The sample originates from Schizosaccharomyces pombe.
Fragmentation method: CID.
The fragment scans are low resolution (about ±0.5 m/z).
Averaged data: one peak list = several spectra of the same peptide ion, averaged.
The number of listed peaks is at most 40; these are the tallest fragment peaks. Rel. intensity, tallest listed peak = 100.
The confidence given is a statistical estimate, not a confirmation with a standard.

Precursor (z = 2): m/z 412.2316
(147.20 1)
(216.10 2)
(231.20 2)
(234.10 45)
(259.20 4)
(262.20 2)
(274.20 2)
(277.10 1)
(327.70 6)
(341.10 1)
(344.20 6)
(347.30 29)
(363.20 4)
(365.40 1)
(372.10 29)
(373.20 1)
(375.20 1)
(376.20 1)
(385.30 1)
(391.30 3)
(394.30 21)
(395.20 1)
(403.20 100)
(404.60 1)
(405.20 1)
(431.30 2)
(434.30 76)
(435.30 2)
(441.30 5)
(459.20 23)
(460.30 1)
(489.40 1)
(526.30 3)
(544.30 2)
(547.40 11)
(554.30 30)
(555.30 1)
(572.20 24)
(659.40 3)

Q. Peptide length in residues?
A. 7 residues in total.

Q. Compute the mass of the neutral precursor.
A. From (m/z − 1.00728) × 2 we get 822.449 Da.

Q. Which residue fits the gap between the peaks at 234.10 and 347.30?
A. The interval measures 113.20 and matches leucine or isoleucine (L/I), residue mass 113.08.

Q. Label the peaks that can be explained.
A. 234.10 [y2+] | 347.30 [y3+] | 434.30 [y4+] | 547.40 [y5+] | 259.20 [b2-H2O+] | 372.10 [b3-H2O+] | 459.20 [b4-H2O+] | 572.20 [b5-H2O+] | 659.40 [b6-H2O+] | 403.20 [precursor-H2O++] | 373.20 [b3-H2O+ iso1] | 435.30 [y4+ iso1] | 460.30 [b4-H2O+ iso1]

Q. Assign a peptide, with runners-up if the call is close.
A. EFLSISK, 99%

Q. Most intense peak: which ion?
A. m/z 403.20: precursor-H2O++, the whole peptide after loss of water.

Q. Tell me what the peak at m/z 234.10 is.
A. The signal at m/z 234.10 corresponds to y2+, namely the last 2 residues (SK), charge 1+.

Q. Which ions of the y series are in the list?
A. y2, y3, y4 and y5.